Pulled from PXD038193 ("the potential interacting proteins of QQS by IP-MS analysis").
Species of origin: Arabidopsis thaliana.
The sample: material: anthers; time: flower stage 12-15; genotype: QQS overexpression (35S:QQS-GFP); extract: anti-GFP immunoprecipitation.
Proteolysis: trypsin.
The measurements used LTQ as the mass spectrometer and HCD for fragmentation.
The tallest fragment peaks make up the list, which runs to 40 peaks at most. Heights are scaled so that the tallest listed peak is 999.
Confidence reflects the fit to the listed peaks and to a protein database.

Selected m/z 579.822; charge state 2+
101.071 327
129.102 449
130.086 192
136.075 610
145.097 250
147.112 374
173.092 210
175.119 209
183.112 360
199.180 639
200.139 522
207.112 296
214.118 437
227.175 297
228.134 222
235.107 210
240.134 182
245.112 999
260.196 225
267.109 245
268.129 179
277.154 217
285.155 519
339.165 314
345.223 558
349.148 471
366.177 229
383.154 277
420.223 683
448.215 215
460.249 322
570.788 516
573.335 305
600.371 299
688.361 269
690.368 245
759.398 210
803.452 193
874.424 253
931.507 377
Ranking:
#1 QVQLTEAEIK | 0.99
Mods: none | Calculated monoisotopic mass: 1157.6292 Da | Intensity explained: 25% | Bond coverage: 5 of 9
Labelled peaks: a1 at 101.071, y1-H2O at 129.102, y1-NH3 at 130.086, y1 at 147.112, a2 at 200.139, b2 at 228.134, y2 at 260.196, b3-NH3 at 339.165, y6 at 690.368, y7 at 803.452, y8 at 931.507